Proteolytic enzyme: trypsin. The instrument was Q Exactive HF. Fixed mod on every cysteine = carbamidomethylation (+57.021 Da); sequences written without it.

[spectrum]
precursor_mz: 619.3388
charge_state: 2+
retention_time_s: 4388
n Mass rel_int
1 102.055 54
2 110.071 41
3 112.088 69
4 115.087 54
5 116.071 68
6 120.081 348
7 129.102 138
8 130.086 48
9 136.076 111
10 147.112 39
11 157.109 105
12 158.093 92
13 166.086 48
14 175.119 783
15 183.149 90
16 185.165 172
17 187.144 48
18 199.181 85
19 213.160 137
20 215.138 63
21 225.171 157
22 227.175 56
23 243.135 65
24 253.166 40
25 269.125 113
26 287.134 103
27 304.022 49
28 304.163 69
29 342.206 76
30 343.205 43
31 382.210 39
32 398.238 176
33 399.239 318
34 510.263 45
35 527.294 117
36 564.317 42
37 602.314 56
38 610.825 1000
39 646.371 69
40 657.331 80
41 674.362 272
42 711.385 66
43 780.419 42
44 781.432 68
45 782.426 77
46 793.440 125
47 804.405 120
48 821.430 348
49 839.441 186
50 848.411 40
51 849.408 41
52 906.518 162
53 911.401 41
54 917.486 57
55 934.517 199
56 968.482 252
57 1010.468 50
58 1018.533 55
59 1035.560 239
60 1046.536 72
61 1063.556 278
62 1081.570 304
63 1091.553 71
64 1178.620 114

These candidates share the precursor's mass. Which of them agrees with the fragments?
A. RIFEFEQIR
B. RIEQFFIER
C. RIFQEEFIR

It is B, RIEQFFIER. How many b and y ions does each candidate match? 5 for A, 13 for B and 7 for C.

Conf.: 99%
Fragment assignments: p-17^2 610.825 | y1 175.119 | F immonium 120.081 | b6 821.430 | b3 399.239 | y8 1081.570 | b8 1063.556 | b5 674.362 | y7 968.482 | a8 1035.560 | b7 934.517 | y6 839.441 | a7 906.518 | a6 793.440 | b6-17 804.405 | b4 527.294 | y1-18 157.109 | y2-17 287.134 | y1-17 158.093 | b5-17 657.331 | b8-17 1046.536 | R-17 immonium 112.088 | y2 304.163 | a5 646.371 | y5 711.385 | IE internal 243.135 | IE-28 internal 215.138 | b7-17 917.486 | E immonium 102.055 | b4-17 510.263 | y4 564.317 | b2-17 253.166 | b3-17 382.210